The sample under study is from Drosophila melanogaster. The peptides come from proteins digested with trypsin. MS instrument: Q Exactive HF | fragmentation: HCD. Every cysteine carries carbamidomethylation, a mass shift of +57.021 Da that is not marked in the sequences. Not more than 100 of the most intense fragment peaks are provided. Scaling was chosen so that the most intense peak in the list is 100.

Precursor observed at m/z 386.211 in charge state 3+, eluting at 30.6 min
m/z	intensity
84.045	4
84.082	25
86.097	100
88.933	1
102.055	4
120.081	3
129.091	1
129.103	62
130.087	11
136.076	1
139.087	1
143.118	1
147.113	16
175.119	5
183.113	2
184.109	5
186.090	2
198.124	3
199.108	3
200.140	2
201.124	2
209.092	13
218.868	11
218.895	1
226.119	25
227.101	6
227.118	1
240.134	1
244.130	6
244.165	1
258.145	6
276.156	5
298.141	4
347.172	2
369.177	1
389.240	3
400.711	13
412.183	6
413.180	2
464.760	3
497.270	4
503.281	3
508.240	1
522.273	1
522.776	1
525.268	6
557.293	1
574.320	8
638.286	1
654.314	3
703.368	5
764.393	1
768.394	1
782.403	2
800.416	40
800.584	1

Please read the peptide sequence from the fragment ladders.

The 3+ precursor ion, m/z 386.211, has neutral mass 1155.611 Da.

y series (read from the C-terminus; start 19.018, water plus a proton):
y1 147.113: +128.095 = K
y2 276.156: +129.043 = E
y3 389.240: +113.084 = L/I
y4 503.281: +114.041 = N
y5 574.320: +71.039 = A
y6 703.368: +129.048 = E
y7 800.416: +97.048 = P
From the final y ion to the whole peptide (MH+): 356.20 = an unassigned stretch

That gives [356.20]PEANLEK; these steps do not settle the rest. L = Leu or Ile.

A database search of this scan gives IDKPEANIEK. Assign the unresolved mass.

356.20 Da is IDK, whose residues add up to 356.206.
Its calculated mass is 1155.614 Da, and the precursor gives 1155.611.

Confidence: confident, 99%
Fragment annotation:
86.10	Imm-L/I
129.10	y(1)-H2O
800.42	y(7)
84.08	Imm-K-NH3
147.11	y(1)
209.09	internal PE-H2O
400.71	y(7)(2+)
130.09	y(1)-NH3
574.32	y(5)
525.27	internal PEANI
244.13	internal DK
412.18	internal PEAN
227.10	internal PE
258.15	y(2)-H2O
703.37	y(6)
276.16	y(2)
102.06	Imm-E
298.14	internal PEA
84.05	Imm-E-H2O
464.76	y(8)(2+)
503.28	y(4)
654.31	internal PEANIE
199.11	internal PE-CO
389.24	y(3)
782.40	y(7)-H2O
201.12	a(2)
186.09	internal AN
522.78	y(9)(2+)+i
522.27	y(9)(2+)
768.39	b(7)
557.29	y(5)-NH3